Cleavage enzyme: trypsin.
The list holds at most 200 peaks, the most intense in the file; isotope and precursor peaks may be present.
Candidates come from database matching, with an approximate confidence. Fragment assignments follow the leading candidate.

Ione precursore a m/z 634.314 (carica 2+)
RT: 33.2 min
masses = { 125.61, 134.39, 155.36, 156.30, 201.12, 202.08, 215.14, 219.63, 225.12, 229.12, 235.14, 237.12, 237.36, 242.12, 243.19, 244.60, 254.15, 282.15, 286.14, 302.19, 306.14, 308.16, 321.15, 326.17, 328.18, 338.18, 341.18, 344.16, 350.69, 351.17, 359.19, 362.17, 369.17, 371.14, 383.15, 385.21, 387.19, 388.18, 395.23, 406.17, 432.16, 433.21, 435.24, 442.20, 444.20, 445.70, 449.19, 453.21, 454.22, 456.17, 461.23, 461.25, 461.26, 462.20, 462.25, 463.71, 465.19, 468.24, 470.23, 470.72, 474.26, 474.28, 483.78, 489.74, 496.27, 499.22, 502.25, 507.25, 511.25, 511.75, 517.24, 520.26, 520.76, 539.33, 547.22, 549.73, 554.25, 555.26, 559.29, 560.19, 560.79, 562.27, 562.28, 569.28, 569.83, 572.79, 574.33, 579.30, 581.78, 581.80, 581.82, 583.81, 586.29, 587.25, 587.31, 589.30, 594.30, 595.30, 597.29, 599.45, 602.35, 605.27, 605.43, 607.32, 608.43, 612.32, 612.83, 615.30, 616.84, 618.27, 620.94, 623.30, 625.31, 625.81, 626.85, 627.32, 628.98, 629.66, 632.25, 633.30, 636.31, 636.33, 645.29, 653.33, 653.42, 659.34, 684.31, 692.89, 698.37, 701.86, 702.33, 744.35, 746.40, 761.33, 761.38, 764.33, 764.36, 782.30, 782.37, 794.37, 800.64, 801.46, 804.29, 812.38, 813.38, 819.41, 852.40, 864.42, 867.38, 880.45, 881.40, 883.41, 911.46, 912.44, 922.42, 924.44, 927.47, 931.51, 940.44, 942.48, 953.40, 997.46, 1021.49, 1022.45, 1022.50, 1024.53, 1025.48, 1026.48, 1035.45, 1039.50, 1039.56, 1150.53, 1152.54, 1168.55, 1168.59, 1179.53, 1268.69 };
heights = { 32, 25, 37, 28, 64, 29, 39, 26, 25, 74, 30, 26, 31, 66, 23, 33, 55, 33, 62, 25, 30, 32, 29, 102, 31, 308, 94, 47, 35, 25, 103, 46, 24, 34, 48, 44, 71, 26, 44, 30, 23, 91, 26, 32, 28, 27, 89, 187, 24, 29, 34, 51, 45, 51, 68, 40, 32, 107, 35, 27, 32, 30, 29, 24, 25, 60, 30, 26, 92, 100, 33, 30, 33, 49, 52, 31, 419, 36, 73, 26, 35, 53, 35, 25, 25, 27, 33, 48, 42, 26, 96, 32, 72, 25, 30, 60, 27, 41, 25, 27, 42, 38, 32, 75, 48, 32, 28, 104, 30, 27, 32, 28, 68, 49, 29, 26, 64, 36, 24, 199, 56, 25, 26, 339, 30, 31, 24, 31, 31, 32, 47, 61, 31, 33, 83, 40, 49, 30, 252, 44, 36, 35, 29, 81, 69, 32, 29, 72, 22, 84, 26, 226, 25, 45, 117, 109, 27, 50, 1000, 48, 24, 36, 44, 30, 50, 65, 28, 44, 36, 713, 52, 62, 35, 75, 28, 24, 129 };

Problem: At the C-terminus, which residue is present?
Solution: It is arginine (R).

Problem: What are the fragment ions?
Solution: 201.12 a2, 229.12 b2, 286.14 int(EVG), 321.15 y2-NH3, 328.18 b3, 338.18 y2, 385.21 b4, 387.19 int(EVGT), 433.21 y7-H2O++, 442.20 y7++, 453.21 y3, 468.24 b5-H2O, 470.72 y8++, 511.25 y9-H2O++, 511.75 y9-H2O++ isotope, 520.26 y9++, 520.76 y9++ isotope, 554.25 y4, 597.29 b6-H2O, 615.30 b6, 625.31 p-H2O++, 625.81 p-H2O++ isotope, 636.31 y5-NH3, 653.33 y5, 764.36 y6-H2O, 782.37 y6, 883.41 y7, 912.44 b9-H2O, 922.42 y8-H2O, 940.44 y8, 1021.49 y9-H2O, 1022.50 y9-H2O isotope, 1039.50 y9, 1150.53 y10-H2O, 1168.55 y10

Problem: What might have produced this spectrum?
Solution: VEVGTEVTDYR (almost certain, 99%)

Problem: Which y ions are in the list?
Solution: y2, y3, y4, y5, y6, y7, y8, y9 and y10.

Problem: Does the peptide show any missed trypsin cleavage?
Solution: Zero missed sites.

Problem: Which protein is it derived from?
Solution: Acetyl-CoA carboxylase 1 (ACACA, Q13085), residues 1410 to 1420.

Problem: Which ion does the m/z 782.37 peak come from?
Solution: m/z 782.37, ion y6, the last 6 residues (EVTDYR), charge 1+.